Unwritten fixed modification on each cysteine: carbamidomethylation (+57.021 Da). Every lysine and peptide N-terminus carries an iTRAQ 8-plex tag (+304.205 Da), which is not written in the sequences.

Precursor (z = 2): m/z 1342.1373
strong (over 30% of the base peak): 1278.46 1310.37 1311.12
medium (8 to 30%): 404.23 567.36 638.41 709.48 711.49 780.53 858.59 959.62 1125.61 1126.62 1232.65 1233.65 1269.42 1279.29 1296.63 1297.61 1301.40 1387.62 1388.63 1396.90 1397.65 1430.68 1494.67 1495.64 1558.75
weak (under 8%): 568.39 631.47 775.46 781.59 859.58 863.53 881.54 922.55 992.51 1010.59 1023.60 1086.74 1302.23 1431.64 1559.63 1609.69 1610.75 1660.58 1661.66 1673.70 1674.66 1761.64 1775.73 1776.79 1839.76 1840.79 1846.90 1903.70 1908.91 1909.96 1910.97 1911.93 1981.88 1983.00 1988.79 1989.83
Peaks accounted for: 1125.61 (b8); 567.36 (b2); 1296.63 (y11); 638.41 (b3); 780.53 (b5); 709.48 (b4); 1387.62 (b10); 404.23 (b1); 1126.62 (b8 iso1); 1558.75 (y13); 1297.61 (y11 iso1); 1388.63 (b10 iso1); 1010.59 (b7); 1023.60 (y9); 775.46 (y7); 1908.91 (b14); 1559.63 (y13 iso1); 1674.66 (y14 iso1); 1673.70 (y14); 992.51 (b7-H2O); 881.54 (b6); 1903.70 (y16); 922.55 (y8); 863.53 (b6-H2O); 631.47 (y5); 781.59 (b5 iso1); 1909.96 (b14 iso1); 568.39 (b2 iso1)
Possible sequences:
1. VYAAATEDM[Oxidation]DCLTFGSPVLM[Oxidation]R, confident, 99%
Modified residues: oxidation on M9 and oxidation on M20
Formula: C108[13C]7H183N28[15N]O38S3

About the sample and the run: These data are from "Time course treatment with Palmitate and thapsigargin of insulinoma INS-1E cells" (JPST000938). In terms of species, the sample is from Rattus rattus. Experimental condition: material: INS-1E insulinoma cells; strain: INS-1E. Digested with trypsin. Peptides were fragmented with CID and the spectra were recorded on LTQ Orbitrap Velos. Low-resolution MS/MS; allow 0.5 m/z on fragment masses.